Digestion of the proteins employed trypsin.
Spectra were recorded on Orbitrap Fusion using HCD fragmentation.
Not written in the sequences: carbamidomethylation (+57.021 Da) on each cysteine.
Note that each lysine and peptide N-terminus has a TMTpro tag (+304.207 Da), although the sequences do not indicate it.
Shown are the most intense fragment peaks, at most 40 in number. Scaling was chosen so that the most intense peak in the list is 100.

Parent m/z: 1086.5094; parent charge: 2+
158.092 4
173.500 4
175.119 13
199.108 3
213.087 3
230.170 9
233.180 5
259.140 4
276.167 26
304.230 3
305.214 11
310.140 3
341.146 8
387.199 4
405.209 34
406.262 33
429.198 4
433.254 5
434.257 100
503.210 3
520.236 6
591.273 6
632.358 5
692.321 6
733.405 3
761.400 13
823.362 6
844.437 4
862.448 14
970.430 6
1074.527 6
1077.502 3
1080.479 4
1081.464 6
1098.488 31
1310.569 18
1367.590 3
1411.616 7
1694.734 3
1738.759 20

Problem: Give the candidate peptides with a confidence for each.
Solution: EPTETPDQFMTADETR
Reliability: firm, 99%

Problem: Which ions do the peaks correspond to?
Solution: 175.119 y1; 276.167 y2; 405.209 y3; 520.236 y4; 591.273 y5; 692.321 y6; 823.362 y7; 970.430 y8; 1098.488 y9; 1310.569 y11; 1411.616 y12; 1738.759 y15; 434.257 b1; 632.358 b3; 761.400 b4; 862.448 b5; 1074.527 b7; 158.092 y1-NH3; 259.140 y2-NH3; 387.199 y3-H2O; 503.210 y4-NH3; 1080.479 y9-H2O; 1081.464 y9-NH3; 844.437 b5-H2O; 406.262 a1; 733.405 a4; 1077.502 precursor-H2O++; 199.108 int(PT); 213.087 int(PD); 341.146 int(PDQ); 429.198 int(PTET); 305.214 whole tag

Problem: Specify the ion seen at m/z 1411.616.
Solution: The annotation at m/z 1411.616 is y12, which stands for the last 12 residues (TPDQFMTADETR), charge 1+.

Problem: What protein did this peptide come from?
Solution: CD44 antigen (Cd44, P26051), residues 477 to 492.